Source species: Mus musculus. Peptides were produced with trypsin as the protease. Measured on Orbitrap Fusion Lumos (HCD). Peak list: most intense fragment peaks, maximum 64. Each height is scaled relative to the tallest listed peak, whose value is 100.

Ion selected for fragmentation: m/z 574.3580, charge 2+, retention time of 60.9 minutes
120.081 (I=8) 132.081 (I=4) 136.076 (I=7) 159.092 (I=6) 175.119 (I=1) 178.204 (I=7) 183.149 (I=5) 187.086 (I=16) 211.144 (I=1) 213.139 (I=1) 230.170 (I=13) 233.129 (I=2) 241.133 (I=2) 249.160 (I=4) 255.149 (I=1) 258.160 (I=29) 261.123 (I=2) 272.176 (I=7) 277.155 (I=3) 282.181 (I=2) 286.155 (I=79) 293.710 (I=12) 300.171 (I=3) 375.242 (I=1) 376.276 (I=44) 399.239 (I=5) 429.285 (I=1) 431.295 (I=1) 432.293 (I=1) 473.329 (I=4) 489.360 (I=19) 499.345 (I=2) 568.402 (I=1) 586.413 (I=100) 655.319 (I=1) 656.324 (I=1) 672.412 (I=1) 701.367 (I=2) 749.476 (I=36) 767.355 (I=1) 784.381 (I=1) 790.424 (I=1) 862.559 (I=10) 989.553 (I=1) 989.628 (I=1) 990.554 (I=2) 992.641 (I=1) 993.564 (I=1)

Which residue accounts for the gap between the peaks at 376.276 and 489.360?
The distance between the peaks is 113.084, which fits the residue mass of leucine or isoleucine (L/I), 113.084.

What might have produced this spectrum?
1) VWIYPIK[+229.1629], near certain, 98%

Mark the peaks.
376.276 -> y(1); 489.360 -> y(2); 586.413 -> y(3); 749.476 -> y(4); 375.242 -> y(4)^2+; 862.559 -> y(5); 286.155 -> b(2); 399.239 -> b(3); 568.402 -> y(3)-18; 258.160 -> a(2); 183.149 -> int. PI-28; 211.144 -> int. PI; 233.129 -> int. YP-28; 249.160 -> int. IY-28; 261.123 -> int. YP; 272.176 -> int. WI-28; 277.155 -> int. IY; 300.171 -> int. WI; 136.076 -> immonium Y; 159.092 -> immonium W; 230.170 -> cleaved tag

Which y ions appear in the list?
y1, y2, y3, y4 and y5.

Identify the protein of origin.
Mitochondrial amidoxime reducing component 2 (Mtarc2, Q922Q1), residues 60 to 66.